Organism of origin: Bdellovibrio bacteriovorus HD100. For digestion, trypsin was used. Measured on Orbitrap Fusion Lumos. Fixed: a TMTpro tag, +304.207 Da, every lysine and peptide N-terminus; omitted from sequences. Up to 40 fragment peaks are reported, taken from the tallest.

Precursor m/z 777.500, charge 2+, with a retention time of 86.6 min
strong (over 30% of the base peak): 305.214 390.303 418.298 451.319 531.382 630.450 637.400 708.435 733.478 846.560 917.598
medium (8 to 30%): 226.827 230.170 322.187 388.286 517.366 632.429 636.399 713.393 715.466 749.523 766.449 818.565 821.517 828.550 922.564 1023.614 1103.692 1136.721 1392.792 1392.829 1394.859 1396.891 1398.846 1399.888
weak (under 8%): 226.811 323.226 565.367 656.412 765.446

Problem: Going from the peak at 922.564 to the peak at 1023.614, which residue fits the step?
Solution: The two peaks differ by 101.050; this matches threonine (T), residue mass 101.048.

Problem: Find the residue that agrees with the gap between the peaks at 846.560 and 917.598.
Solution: The distance between the peaks is 71.038, which fits the residue mass of alanine (A), 71.037.

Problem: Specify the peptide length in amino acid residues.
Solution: Residue count: 8.

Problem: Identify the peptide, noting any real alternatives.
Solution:
  LLTTIAWK (0.99)

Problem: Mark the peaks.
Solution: 451.319 is y1 +K; 637.400 is y2 +W; 708.435 is y3 +A; 821.517 is y4 +I; 922.564 is y5 +T; 1023.614 is y6 +T; 418.298 is b1 +L; 531.382 is b2 +L; 632.429 is b3 +T; 733.478 is b4 +T; 846.560 is b5 +I; 917.598 is b6 +A; 715.466 is b4-H2O; 828.550 is b5-H2O; 390.303 is a1; 818.565 is a5; 305.214 is cleaved tag

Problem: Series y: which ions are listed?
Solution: y1, y2, y3, y4, y5 and y6.

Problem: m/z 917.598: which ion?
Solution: m/z 917.598 is labelled b6, which refers to the first 6 residues (LLTTIA), charge 1+.

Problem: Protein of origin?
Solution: Glycerol kinase (glpK, Q6MJQ2), residues 287 to 294.